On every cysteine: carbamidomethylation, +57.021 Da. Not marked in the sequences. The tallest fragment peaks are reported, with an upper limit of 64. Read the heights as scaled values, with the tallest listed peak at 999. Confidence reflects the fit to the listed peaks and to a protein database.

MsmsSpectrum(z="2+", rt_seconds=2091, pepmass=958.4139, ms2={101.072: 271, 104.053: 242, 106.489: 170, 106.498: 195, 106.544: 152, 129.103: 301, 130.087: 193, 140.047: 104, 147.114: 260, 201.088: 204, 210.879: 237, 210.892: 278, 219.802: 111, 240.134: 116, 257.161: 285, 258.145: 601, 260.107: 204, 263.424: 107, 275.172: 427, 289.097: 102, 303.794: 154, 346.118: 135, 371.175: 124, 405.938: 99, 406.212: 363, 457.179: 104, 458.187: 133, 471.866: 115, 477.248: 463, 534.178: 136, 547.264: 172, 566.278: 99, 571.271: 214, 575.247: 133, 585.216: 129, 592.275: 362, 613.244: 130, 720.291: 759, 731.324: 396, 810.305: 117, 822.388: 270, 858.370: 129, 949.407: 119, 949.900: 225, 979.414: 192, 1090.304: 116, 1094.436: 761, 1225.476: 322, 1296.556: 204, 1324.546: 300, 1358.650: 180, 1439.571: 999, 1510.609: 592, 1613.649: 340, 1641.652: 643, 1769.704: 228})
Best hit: AEQSERYDDMVDAMQK - 0.99
Calculated monoisotopic mass: 1914.8088 Da; Bonds covered: 9 of 15; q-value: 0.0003; Protein: 14-3-3-like protein 2 (LOC116301142, A0A6P8IGQ7); Position in protein: 15-30; Neutral mass: 1914.813 Da; Termini: one end was not made by the enzyme; Order not fixed by the main ion series: A1-E2, Q3-D8
Fragment assignments: 101.072 [imm(Q)]; 104.053 [imm(M)]; 129.103 [y1-H2O]; 130.087 [y1-NH3]; 147.114 [y1]; 201.088 [b2]; 257.161 [y2-H2O]; 258.145 [y2-NH3]; 260.107 [internal MQ]; 275.172 [y2]; 406.212 [y3]; 477.248 [y4]; 575.247 [y5-NH3]; 592.275 [y5]; 613.244 [b10 2+]; 720.291 [b12 2+]; 822.388 [y7]; 858.370 [y14 2+]; 949.407 [parent-H2O 2+]; 949.900 [parent-NH3 2+]; 979.414 [b8]; 1094.436 [b9]; 1225.476 [b10]; 1296.556 [a11]; 1324.546 [b11]; 1439.571 [b12]; 1510.609 [b13]; 1613.649 [a14]; 1641.652 [b14]; 1769.704 [b15]

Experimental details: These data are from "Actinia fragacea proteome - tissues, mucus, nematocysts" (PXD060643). Sampled organism(s): Actinia fragacea. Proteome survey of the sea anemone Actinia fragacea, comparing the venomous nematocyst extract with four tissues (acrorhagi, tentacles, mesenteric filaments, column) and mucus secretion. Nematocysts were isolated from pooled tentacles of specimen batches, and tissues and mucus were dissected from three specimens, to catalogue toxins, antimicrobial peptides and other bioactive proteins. SDT lysis with sonication (tissues homogenised), FASP with trypsin digestion, C18 desalting; nano-LC-MS/MS on PepMap C18 column, Q Exactive HF, positive mode, data-dependent top-15 acquisition. Sample conditions: extract: SDT buffer protein extract, trypsin digest. Peptides were produced with trypsin as the protease. Fragmentation was carried out by HCD, with Q Exactive HF as the instrument.